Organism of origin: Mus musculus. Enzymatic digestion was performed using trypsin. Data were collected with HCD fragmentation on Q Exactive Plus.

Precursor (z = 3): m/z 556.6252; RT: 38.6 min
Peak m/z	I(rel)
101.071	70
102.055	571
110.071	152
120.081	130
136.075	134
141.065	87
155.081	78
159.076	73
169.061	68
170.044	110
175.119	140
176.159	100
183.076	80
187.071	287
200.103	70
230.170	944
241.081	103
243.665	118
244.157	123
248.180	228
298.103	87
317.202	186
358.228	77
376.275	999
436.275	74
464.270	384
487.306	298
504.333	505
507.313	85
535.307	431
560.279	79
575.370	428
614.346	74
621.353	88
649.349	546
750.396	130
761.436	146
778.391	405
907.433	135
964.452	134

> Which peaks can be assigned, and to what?
376.275 y1 +K[TMT6plex], 504.333 y2 +Q, 575.370 y3 +A, 761.436 y5 +GE, 317.202 b1 +[TMT6plex]-S, 464.270 b2 +F, 535.307 b3 +A, 649.349 b4 +N, 778.391 b5 +E, 907.433 b6 +E, 964.452 b7 +G, 487.306 y2-17, 244.157 y2-17(2+), 436.275 a2, 507.313 a3, 621.353 a4, 750.396 a5, 159.076 internal-EG-28, 169.061 internal-EG-18, 187.071 internal-EG, 200.103 internal-AQ, 101.071 immonium Q, 102.055 immonium E, 120.081 immonium F, 230.170 cleaved tag

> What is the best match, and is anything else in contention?
[TMT6plex]-SFANEEGEAQK[TMT6plex]
Confidence: confident, 99%

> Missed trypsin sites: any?
Missed sites: 0.

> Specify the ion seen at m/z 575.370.
At m/z 575.370 the ion is y3, which denotes the last 3 residues (AQK), charge 1+.

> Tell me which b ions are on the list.
b1, b2, b3, b4, b5, b6 and b7.